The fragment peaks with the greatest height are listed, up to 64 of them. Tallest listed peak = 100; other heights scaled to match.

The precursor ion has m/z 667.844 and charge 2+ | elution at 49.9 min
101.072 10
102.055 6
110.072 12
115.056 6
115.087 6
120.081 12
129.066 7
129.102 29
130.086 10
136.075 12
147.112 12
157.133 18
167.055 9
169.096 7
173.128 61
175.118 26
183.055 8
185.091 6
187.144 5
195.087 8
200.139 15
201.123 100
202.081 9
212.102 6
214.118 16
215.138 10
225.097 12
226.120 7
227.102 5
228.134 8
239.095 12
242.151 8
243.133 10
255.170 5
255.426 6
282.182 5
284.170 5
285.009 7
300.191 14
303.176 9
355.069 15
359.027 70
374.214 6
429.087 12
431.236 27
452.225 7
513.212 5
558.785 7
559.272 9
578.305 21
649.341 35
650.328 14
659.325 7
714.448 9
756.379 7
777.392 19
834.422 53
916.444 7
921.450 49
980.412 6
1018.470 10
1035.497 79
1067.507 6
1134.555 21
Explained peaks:
175.118 → y1
303.176 → y2
374.214 → y3
431.236 → y4
578.305 → y5
649.341 → y6
777.392 → y7
834.422 → y8
921.450 → y9
1035.497 → y10
1134.555 → y11
201.123 → b2
300.191 → b3
452.225 → y9-H2O²⁺
1018.470 → y10-NH3
558.785 → y11-H2O²⁺
559.272 → y11-NH3²⁺
282.182 → b3-H2O
173.128 → a2
659.325 → parent-NH3²⁺
129.066 → int(GA)
202.081 → int(NS)
214.118 → int(VN)
101.072 → Q immonium
120.081 → F immonium
ID: SLVNSGQAFGAQR, secure
Mods: none | Calculated mass: 1333.6739 Da | Matched intensity: 59% | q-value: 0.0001

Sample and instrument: The sample derives from Marchantia polymorpha. Conditions of this sample: run type: fraction series; material: thallus with rhizoids; pooled conditions: Tak-1, Tak-2, Mpfer-1, Mpmri-1; extract: strong cation exchange fractionation; fraction: SCX fraction 7. Digestion enzyme: trypsin. Precursors were fragmented using HCD; instrument: Q Exactive Plus.